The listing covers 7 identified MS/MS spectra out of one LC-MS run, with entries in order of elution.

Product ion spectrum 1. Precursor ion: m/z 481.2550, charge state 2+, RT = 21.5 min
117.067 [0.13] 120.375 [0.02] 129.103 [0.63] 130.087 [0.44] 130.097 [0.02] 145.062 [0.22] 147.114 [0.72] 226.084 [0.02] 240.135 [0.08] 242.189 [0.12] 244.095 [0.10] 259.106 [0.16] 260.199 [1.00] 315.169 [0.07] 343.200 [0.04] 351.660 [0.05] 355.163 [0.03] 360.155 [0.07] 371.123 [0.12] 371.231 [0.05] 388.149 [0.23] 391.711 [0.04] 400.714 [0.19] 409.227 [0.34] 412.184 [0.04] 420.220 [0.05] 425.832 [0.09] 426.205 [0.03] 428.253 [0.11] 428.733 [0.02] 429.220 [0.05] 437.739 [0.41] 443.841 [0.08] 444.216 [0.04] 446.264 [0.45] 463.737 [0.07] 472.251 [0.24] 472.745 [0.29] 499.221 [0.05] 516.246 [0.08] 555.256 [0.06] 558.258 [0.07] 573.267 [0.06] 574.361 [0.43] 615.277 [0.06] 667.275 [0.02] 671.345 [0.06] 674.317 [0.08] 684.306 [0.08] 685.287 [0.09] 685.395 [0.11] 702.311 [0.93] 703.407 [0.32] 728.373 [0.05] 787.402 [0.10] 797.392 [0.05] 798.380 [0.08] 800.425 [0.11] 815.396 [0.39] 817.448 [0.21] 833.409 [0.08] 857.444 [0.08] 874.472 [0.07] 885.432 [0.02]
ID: SGNEKGELK (prob. 99%)
Matched intensity: 90%; Bonds covered: 8 of 8; Species: Homo sapiens; Residues whose order the peaks leave open: none
Identified fragments:
117.067 a(2)
129.103 y(1)-H2O
130.087 y(1)-NH3
145.062 b(2)
147.114 y(1)
226.084 internal-NE-H2O
242.189 y(2)-H2O
244.095 internal-NE
259.106 b(3)
260.199 y(2)
315.169 internal-EKG
343.200 y(6)-H2O²⁺
351.660 b(7)²⁺
360.155 a(4)
371.123 b(4)-NH3
371.231 y(3)-H2O
388.149 b(4)
400.714 y(7)-NH3²⁺
409.227 y(7)²⁺
428.253 y(4)-H2O
428.733 y(8)-H2O²⁺
437.739 y(8)²⁺
444.216 internal-EKGE
446.264 y(4)
472.251 prec-H2O²⁺
472.745 prec-NH3²⁺
499.221 b(5)-NH3
516.246 b(5)
555.256 b(6)-H2O
573.267 b(6)
574.361 y(5)
674.317 a(7)
684.306 b(7)-H2O
685.287 b(7)-NH3
685.395 y(6)-H2O
702.311 b(7)
703.407 y(6)
787.402 a(8)
797.392 b(8)-H2O
800.425 y(7)-NH3
815.396 b(8)
817.448 y(7)
857.444 y(8)-NH3
874.472 y(8)

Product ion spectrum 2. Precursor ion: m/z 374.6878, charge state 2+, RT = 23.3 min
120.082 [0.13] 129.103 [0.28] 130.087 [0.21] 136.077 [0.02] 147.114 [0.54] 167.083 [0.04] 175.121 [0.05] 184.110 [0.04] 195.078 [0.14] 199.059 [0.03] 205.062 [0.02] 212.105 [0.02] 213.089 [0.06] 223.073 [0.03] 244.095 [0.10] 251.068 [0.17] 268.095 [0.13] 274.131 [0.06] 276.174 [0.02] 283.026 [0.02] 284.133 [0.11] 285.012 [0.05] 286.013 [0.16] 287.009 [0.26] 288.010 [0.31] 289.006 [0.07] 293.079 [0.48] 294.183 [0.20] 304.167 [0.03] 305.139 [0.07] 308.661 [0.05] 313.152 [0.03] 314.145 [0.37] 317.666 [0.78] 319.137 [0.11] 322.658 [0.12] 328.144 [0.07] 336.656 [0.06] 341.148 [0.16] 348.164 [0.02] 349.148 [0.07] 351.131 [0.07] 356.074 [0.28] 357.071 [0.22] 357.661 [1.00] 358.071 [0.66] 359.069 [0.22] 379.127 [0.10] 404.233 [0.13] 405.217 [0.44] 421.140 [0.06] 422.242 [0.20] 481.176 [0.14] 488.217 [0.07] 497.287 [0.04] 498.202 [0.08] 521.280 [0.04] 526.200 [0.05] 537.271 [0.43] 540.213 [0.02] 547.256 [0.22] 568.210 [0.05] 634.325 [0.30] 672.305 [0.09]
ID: NPDQFK (prob. 99%)
Matched intensity: 39%; Bonds covered: 5 of 5; Species: Homo sapiens; Residues whose order the peaks leave open: none
Identified fragments:
120.082 imm F
129.103 y(1)-H2O
130.087 y(1)-NH3
147.114 y(1)
184.110 a(2)
195.078 b(2)-NH3
212.105 b(2)
276.174 y(2)-H2O
294.183 y(2)
308.661 y(5)-H2O²⁺
317.666 y(5)²⁺
341.148 internal-PDQ
404.233 y(3)-H2O
405.217 y(3)-NH3
422.242 y(3)
488.217 internal-PDQF
537.271 y(4)
634.325 y(5)

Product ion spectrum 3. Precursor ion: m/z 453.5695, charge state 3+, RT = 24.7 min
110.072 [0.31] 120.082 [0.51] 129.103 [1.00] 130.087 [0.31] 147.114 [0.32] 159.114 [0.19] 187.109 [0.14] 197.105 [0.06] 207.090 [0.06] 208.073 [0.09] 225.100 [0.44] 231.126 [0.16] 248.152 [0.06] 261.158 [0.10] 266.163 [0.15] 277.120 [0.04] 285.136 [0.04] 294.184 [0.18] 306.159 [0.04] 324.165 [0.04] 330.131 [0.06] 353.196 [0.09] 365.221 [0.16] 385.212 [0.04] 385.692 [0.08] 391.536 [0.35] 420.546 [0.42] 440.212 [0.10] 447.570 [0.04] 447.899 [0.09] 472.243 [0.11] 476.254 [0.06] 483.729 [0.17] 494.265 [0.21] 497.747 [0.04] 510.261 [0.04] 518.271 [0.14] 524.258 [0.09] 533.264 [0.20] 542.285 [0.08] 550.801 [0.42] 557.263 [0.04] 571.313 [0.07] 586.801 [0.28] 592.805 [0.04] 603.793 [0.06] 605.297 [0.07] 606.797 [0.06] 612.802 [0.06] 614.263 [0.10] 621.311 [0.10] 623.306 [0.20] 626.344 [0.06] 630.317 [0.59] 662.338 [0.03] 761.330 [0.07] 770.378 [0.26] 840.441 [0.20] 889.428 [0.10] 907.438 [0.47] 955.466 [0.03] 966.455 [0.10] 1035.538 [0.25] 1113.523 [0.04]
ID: VSHKHFEEAFK (prob. 99%)
Matched intensity: 79%; Bonds covered: 10 of 10; Species: Homo sapiens; Residues whose order the peaks leave open: none
Identified fragments:
110.072 imm H
120.082 imm F
129.103 y(1)-H2O
130.087 y(1)-NH3
147.114 y(1)
159.114 a(2)
187.109 b(2)
197.105 internal-SH-CO
207.090 internal-SH-H2O
225.100 internal-SH
266.163 internal-HK
277.120 internal-FE
285.136 internal-HF
294.184 y(2)
306.159 b(3)-H2O
324.165 b(3)
330.131 internal-EEA
353.196 internal-SHK
365.221 y(3)
385.692 y(6)²⁺
391.536 y(9)³⁺
420.546 y(10)³⁺
447.570 prec-H2O³⁺
447.899 prec-NH3³⁺
476.254 y(4)-H2O
494.265 y(4)
497.747 b(8)²⁺
518.271 y(8)²⁺
524.258 b(9)-H2O²⁺
533.264 b(9)²⁺
571.313 b(5)-H2O
586.801 y(9)²⁺
605.297 y(5)-H2O
606.797 b(10)²⁺
621.311 y(10)-H2O²⁺
623.306 y(5)
630.317 y(10)²⁺
770.378 y(6)
889.428 y(7)-H2O
907.438 y(7)
1035.538 y(8)

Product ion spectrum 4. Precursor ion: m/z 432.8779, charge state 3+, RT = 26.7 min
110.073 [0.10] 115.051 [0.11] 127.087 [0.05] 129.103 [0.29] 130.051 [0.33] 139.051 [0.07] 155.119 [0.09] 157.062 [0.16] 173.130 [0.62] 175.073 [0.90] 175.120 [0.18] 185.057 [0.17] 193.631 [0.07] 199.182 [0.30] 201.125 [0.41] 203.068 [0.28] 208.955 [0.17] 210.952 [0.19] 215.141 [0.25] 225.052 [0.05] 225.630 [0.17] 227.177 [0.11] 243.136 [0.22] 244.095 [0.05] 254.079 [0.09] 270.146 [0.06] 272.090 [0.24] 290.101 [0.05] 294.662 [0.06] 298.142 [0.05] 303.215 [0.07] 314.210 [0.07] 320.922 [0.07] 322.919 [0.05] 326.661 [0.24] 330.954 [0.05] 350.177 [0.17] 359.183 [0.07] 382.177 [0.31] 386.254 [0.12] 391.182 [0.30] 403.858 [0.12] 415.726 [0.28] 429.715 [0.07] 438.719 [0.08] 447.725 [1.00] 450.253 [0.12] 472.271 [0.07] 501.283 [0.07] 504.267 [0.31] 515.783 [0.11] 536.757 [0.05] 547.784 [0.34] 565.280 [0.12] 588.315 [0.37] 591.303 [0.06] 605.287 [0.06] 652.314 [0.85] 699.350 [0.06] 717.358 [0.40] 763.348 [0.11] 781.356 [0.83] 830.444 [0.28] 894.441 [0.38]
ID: DSSLLESDM[Oxidation]KR (prob. 99%)
Matched intensity: 81%; Bonds covered: 10 of 10; Species: Homo sapiens; Residues whose order the peaks leave open: none
Identified fragments:
173.130 internal-SL-CO
175.073 a(2)
175.120 y(1)
185.057 b(2)-H2O
193.631 y(3)-CH4SO²⁺
199.182 internal-LL-CO
201.125 internal-SL
203.068 b(2)
215.141 internal-LE-CO
225.630 y(3)²⁺
227.177 internal-LL
243.136 internal-LE
272.090 b(3)-H2O
290.101 b(3)
294.662 y(5)-CH4SO²⁺
303.215 y(2)
314.210 internal-SLL
326.661 y(5)²⁺
359.183 y(6)-CH4SO²⁺
382.177 y(6)-H2O²⁺
386.254 y(3)-CH4SO
391.182 y(6)²⁺
415.726 y(7)-CH4SO²⁺
438.719 y(7)-H2O²⁺
447.725 y(7)²⁺
450.253 y(3)
472.271 y(8)-CH4SO²⁺
501.283 y(4)-CH4SO
504.267 y(8)²⁺
515.783 y(9)-CH4SO²⁺
547.784 y(9)²⁺
565.280 y(4)
588.315 y(5)-CH4SO
591.303 y(10)²⁺
652.314 y(5)
717.358 y(6)-CH4SO
763.348 y(6)-H2O
781.356 y(6)
830.444 y(7)-CH4SO
894.441 y(7)

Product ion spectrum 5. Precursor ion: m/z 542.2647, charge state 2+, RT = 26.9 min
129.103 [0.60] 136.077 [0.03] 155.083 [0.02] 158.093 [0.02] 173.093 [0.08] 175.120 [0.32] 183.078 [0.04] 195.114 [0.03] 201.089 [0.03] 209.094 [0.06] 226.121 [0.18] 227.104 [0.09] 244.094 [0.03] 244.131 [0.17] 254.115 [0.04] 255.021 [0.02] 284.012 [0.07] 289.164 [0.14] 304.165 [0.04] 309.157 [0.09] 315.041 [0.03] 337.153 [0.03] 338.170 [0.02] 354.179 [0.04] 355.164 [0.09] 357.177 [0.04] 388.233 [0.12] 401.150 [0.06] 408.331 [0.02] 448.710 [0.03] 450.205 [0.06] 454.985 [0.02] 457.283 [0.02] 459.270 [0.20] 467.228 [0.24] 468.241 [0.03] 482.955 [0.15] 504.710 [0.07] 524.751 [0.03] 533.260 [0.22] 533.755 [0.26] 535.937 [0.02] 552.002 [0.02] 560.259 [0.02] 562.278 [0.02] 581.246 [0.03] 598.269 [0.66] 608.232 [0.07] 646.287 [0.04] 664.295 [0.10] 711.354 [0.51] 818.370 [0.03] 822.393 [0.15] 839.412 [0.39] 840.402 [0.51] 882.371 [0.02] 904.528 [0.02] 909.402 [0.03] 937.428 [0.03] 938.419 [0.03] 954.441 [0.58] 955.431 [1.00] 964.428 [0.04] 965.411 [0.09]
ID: KDQ[Deamidated]IMYER (prob. 95%)
Matched intensity: 57%; Bonds covered: 7 of 7; Species: Homo sapiens; Residues whose order the peaks leave open: none
Identified fragments:
136.077 imm Y
158.093 y(1)-NH3
175.120 y(1)
226.121 b(2)-H2O
227.104 b(2)-NH3
244.131 b(2)
304.165 y(2)
309.157 b(5)²⁺
355.164 b(3)-H2O
450.205 y(3)-NH3
467.228 y(3)
533.260 prec-H2O²⁺
533.755 prec-NH3²⁺
581.246 y(4)-NH3
598.269 y(4)
711.354 y(5)
822.393 y(6)-H2O
840.402 y(6)
909.402 b(7)
955.431 y(7)

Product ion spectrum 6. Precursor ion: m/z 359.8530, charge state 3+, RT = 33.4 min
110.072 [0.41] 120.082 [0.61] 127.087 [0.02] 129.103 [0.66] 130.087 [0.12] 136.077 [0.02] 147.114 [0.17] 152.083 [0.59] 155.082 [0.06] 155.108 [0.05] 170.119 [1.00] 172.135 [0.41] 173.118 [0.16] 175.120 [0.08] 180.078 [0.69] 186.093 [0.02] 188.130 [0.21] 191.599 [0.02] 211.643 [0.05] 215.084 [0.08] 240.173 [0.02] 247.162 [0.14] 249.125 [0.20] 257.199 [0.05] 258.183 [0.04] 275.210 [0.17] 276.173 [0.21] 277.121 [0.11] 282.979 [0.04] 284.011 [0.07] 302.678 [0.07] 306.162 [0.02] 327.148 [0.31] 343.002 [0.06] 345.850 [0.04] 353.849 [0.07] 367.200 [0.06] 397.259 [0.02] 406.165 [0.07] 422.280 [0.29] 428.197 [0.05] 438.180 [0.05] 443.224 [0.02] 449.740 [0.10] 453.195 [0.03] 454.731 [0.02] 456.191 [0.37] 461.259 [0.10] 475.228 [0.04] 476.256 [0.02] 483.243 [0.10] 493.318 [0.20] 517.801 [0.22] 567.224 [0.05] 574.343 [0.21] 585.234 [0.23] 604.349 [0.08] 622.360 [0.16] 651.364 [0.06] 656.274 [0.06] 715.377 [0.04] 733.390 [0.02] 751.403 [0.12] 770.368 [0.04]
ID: [Acetyl]-HFEEAFKK (prob. 99%)
Matched intensity: 67%; Bonds covered: 7 of 7; Species: Homo sapiens; Residues whose order the peaks leave open: none
Identified fragments:
110.072 imm H
120.082 imm F
129.103 y(1)-H2O
130.087 y(1)-NH3
147.114 y(1)
152.083 a(1)
180.078 b(1)
211.643 y(3)²⁺
247.162 y(4)²⁺
249.125 internal-FE-CO
257.199 y(2)-H2O
258.183 y(2)-NH3
275.210 y(2)
276.173 internal-FK
277.121 internal-FE
302.678 y(5)-H2O²⁺
327.148 b(2)
353.849 prec-H2O³⁺
367.200 y(6)-H2O²⁺
406.165 internal-FEE
422.280 y(3)
428.197 a(3)
438.180 b(3)-H2O
449.740 y(7)²⁺
456.191 b(3)
476.256 internal-EAFK
493.318 y(4)
567.224 b(4)-H2O
585.234 b(4)
604.349 y(5)-H2O
622.360 y(5)
656.274 b(5)
733.390 y(6)-H2O
751.403 y(6)

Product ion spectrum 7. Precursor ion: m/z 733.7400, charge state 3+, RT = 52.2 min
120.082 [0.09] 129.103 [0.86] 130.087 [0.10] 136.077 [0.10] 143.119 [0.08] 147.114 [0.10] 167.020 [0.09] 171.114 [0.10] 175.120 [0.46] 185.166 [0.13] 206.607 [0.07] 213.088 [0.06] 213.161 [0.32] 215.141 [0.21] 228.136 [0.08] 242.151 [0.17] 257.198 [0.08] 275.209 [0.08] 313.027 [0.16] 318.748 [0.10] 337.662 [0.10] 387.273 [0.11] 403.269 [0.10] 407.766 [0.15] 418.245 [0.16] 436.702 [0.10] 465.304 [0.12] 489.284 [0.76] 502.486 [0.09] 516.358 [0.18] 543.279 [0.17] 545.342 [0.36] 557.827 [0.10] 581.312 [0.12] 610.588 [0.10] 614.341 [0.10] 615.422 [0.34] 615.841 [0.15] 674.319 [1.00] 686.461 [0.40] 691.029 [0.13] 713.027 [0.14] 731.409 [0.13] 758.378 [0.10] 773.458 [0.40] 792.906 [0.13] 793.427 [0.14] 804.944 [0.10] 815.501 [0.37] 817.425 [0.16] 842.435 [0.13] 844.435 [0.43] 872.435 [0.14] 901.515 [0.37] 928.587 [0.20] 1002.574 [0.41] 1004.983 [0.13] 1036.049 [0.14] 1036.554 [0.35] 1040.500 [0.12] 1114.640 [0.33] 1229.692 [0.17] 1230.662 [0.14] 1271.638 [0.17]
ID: KKEDLQEVDGEIEAVLQKK (prob. 99%)
Matched intensity: 31%; Bonds covered: 13 of 18; Species: Homo sapiens; Residues whose order the peaks leave open: E3-L5, Q6-V8, G10-E11
Identified fragments:
129.103 b(2)²⁺
130.087 y(1)-NH3
147.114 y(1)
257.198 b(2)
275.209 y(2)
403.269 y(3)
516.358 y(4)
543.279 b(9)²⁺
557.827 y(10)²⁺
615.422 y(5)
686.461 y(6)
792.906 b(14)²⁺
793.427 y(14)²⁺
815.501 y(7)
842.435 b(15)²⁺
928.587 y(8)
1036.049 y(18)²⁺
1114.640 y(10)
1229.692 y(11)

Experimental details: The sample under study is from Homo sapiens. Proteins were subjected to digestion with trypsin. Fragmentation technique: HCD.